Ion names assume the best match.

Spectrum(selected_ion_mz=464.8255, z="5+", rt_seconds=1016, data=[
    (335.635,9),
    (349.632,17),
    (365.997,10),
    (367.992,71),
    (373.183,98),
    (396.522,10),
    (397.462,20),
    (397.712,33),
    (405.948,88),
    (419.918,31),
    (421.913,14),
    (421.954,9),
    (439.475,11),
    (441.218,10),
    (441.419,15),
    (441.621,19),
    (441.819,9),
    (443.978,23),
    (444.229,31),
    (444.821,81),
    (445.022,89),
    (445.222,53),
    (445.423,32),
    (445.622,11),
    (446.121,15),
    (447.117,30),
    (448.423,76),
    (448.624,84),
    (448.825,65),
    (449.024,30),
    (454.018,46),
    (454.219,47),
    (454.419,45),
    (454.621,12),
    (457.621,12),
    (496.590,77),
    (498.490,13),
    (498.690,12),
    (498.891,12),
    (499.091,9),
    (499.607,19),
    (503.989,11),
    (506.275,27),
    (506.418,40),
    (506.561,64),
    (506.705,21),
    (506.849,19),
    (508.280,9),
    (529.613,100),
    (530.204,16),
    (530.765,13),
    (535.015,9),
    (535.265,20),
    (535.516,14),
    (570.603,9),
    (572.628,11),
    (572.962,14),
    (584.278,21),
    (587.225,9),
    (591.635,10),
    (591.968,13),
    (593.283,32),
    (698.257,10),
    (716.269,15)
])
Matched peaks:
587.225	y6
716.269	y7
508.280	b9²⁺
698.257	y7-H2O
Hits:
  NTKVDKTVERKCCVECPPCPA (uncertain)

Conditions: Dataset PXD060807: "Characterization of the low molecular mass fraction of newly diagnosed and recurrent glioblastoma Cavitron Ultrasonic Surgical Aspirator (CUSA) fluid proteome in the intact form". Sample source (organism): Homo sapiens. Sample conditions: material: CUSA fluid from tumor core; clinical group: recurrent glioblastoma; extract: <10 kDa filtrate, intact peptides (FASP); pooling: pooled across patients. Digestion protocol: none (no protease). The data come from LTQ Orbitrap Elite.